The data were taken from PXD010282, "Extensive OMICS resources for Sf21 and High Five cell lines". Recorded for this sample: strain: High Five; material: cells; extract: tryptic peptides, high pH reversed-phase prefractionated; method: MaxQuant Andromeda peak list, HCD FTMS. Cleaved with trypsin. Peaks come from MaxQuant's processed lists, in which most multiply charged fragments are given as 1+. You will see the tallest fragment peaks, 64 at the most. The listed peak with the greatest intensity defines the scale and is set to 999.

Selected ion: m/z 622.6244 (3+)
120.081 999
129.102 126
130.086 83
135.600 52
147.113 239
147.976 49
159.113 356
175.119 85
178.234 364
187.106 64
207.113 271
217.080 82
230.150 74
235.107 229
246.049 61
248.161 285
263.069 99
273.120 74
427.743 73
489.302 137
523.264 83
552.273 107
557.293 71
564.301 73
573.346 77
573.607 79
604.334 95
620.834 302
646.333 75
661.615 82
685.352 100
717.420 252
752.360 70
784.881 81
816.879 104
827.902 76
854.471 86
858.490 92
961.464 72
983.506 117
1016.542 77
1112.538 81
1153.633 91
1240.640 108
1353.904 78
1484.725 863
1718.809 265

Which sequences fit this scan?
1. FSM[+15.9949]DESGIEHLDAGLTK, 99%

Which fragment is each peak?
120.081 [imm(F)]; 129.102 [y1-H2O]; 130.086 [y1-NH3]; 147.113 [y1]; 207.113 [a2]; 217.080 [internal ES]; 230.150 [y2-H2O]; 235.107 [b2]; 248.161 [y2]; 263.069 [internal M[+15.9949]D]; 427.743 [y8++]; 489.302 [y5]; 604.334 [y6]; 620.834 [y12++]; 685.352 [y13++]; 717.420 [y7]; 854.471 [y8]; 983.506 [y9]; 1153.633 [y11]; 1240.640 [y12]; 1484.725 [y14]; 1718.809 [y16]

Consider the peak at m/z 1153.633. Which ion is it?
That peak, m/z 1153.633, is y11: the last 11 residues (GIEHLDAGLTK), charge 1+.

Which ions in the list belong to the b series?
b2.

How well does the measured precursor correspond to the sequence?
The mass error is 0.0 ppm, as the calculated m/z is 622.6244.

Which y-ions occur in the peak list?
y1, y2, y5, y6, y7, y8, y9, y11, y12, y13, y14 and y16.